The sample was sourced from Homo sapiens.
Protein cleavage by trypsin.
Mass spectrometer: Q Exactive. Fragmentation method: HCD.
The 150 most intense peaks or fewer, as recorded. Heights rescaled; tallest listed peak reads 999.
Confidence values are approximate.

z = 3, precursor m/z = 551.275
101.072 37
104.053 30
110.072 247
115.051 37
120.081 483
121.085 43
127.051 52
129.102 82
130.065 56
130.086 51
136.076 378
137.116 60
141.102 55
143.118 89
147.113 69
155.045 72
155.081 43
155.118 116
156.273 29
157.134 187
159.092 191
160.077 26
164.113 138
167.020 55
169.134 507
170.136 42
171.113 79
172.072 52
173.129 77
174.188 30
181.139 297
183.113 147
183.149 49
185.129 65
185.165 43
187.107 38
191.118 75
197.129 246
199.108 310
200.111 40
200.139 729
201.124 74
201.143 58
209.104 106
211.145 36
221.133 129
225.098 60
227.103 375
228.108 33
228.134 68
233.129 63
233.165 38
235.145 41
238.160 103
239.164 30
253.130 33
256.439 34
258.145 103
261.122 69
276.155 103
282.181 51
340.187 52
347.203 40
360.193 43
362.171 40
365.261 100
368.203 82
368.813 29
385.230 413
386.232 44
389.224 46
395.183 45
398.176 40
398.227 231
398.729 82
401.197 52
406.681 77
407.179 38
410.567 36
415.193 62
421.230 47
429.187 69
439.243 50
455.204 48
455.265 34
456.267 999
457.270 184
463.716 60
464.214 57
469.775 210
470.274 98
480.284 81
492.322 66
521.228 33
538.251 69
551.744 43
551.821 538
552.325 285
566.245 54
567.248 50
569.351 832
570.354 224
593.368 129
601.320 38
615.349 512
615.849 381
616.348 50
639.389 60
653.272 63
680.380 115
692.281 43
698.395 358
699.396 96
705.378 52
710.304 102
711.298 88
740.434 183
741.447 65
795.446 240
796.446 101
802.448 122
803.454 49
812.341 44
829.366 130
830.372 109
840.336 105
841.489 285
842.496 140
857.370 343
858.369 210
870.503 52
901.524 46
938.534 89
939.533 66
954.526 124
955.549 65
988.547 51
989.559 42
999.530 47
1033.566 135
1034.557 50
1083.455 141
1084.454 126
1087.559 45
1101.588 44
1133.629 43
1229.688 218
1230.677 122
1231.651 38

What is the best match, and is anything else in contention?
GNWAHSGFPEIAFGR(+6.02) (near certain, 99%)

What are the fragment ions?
110.072 is Imm-H | 120.081 is Imm-F | 121.085 is Imm-F 13C | 155.045 is b2-NH3 | 157.134 is int IA-CO | 159.092 is Imm-W | 164.113 is y1-NH3 | 172.072 is b2 | 181.139 is y1 | 185.129 is int IA | 199.108 is int PE-CO | 200.111 is int PE-CO 13C | 209.104 is int AH | 221.133 is y2-NH3 | 225.098 is int HS | 227.103 is int PE | 228.108 is int PE 13C | 238.160 is y2 | 239.164 is y2 13C | 340.187 is int PEI | 368.203 is y3-NH3 | 385.230 is y3 | 386.232 is y3 13C | 389.224 is y7-H2O++ | 395.183 is int WAH | 398.227 is y7++ | 398.729 is y7++ 13C | 429.187 is b4 | 439.243 is y4-NH3 | 456.267 is y4 | 457.270 is y4 13C | 538.251 is a5 | 566.245 is b5 | 569.351 is y5 | 570.354 is y5 13C | 653.272 is b6 | 680.380 is y6-H2O | 692.281 is b7-H2O | 698.395 is y6 | 699.396 is y6 13C | 710.304 is b7 | 795.446 is y7 | 796.446 is y7 13C | 840.336 is b8-NH3 | 857.370 is b8 | 858.369 is b8 13C | 999.530 is y9 | 1083.455 is b10 | 1084.454 is b10 13C

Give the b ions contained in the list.
b2, b4, b5, b6, b7, b8 and b10.